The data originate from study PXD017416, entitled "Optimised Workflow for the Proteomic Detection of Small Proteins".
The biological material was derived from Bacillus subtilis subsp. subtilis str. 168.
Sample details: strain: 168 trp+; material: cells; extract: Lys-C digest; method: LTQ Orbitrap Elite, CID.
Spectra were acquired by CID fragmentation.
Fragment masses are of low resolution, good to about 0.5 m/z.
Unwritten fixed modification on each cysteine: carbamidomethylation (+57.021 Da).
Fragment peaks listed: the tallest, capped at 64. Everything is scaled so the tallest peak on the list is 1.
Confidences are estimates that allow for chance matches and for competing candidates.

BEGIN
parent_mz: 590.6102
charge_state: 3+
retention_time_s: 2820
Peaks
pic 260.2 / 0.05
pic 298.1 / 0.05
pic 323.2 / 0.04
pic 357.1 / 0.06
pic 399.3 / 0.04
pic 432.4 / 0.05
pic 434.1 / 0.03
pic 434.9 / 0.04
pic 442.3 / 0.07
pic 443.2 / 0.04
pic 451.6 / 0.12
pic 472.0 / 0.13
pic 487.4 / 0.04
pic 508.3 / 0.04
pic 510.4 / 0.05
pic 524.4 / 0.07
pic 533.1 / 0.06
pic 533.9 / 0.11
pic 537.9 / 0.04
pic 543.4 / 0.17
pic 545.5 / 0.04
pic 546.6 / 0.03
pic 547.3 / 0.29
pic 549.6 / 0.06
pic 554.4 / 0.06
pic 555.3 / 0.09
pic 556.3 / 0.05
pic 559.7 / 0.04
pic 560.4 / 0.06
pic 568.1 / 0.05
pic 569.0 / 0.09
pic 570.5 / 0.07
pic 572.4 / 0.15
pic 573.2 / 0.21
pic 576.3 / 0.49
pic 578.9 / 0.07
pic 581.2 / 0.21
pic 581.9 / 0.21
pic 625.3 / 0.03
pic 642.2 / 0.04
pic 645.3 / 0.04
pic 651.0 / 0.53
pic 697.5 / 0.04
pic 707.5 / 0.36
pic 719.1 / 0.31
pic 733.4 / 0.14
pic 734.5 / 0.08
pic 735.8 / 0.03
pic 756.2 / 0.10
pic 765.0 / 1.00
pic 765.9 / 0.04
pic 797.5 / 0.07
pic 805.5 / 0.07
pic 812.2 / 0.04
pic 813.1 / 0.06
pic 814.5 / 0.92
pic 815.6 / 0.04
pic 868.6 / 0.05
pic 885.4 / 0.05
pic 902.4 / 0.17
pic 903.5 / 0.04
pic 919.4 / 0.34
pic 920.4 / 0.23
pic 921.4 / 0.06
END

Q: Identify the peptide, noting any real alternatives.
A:
1. [+43.0058]-VVDIGRNAPCHCGSGK - high

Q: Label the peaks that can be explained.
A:
- 765.0: y14++
- 814.5: y15++
- 651.0: y12++
- 707.5: y13++
- 543.4: y15+++
- 902.4: y8+
- 472.0: y13+++
- 451.6: y8++
- 797.5: b7+
- 357.1: b3+
- 868.6: b8+
- 645.3: y6+
- 508.3: y5+
- 903.5: y8+ isotope

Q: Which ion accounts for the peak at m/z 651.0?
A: m/z 651.0 is labelled y12++, which refers to the last 12 residues (GRNAPCHCGSGK), charge 2+.

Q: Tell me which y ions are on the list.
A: y5, y6, y8, y12, y13, y14 and y15.

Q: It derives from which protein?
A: Protein translocase subunit SecA (secA, P28366), residues 816 to 831.

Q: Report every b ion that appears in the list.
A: b3, b7 and b8.